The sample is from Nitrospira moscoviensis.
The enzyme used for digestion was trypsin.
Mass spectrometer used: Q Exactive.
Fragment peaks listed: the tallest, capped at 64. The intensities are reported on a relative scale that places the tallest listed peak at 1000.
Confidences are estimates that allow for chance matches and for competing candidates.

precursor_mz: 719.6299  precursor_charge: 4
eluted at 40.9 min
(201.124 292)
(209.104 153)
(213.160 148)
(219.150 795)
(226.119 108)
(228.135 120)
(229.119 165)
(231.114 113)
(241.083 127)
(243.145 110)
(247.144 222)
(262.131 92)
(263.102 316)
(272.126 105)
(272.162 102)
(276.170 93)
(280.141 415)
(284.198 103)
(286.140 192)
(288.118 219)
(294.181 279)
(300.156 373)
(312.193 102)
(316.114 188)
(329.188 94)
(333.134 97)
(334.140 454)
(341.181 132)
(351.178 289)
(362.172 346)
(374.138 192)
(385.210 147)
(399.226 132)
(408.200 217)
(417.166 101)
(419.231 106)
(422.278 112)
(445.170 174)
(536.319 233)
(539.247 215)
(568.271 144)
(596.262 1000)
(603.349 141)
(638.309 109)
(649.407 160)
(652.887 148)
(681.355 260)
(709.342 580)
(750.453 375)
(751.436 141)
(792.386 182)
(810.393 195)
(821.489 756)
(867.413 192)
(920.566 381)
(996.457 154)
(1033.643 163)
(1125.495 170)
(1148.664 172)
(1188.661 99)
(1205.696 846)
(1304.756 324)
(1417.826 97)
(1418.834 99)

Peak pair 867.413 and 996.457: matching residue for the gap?
A difference of 129.044 is observed; it matches glutamate (E), residue mass 129.043.

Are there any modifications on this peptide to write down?
The answer is no.

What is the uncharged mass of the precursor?
2874.490 Da, calculated as (m/z − 1.00728) × 4.

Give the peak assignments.
294.18 y2 | 422.28 y3 | 536.32 y4 | 649.41 y5 | 750.45 y6 | 821.49 y7 | 920.57 y8 | 1033.64 y9 | 1148.66 y10 | 1205.70 y11 | 603.35 y11++ | 1304.76 y12 | 652.89 y12++ | 1417.83 y13 | 280.14 b3 | 351.18 b4 | 408.20 b5 | 539.25 b6 | 596.26 b7 | 709.34 b8 | 810.39 b9 | 867.41 b10 | 996.46 b11 | 1125.50 b12 | 276.17 y2-H2O | 1188.66 y11-NH3 | 262.13 b3-H2O | 792.39 b9-H2O | 568.27 a7 | 681.36 a8 | 201.12 internal-DL-CO | 209.10 internal-AH | 213.16 internal-LV | 228.14 internal-LN | 229.12 internal-DL | 243.15 internal-NK | 263.10 internal-FD | 272.13 internal-VGD | 272.16 internal-GIT | 284.20 internal-ALV | 286.14 internal-GDL | 288.12 internal-TGE | 300.16 internal-DAL | 316.11 internal-GEE | 334.14 internal-FDA | 385.21 internal-LVGD | 399.23 internal-DALV | 1418.83 y13 isotope

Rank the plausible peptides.
AAHAGMGITGEEFDALVGDLVATLNKFK
Confidence in the match: 90%
Alternative assignments: none found

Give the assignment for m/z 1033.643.
At m/z 1033.643: y9, corresponding to the last 9 residues (LVATLNKFK), charge 1+.

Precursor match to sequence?
The error is +11.1 ppm, given a calculated m/z of 719.6219.

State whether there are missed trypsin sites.
The peptide has 1, after K26.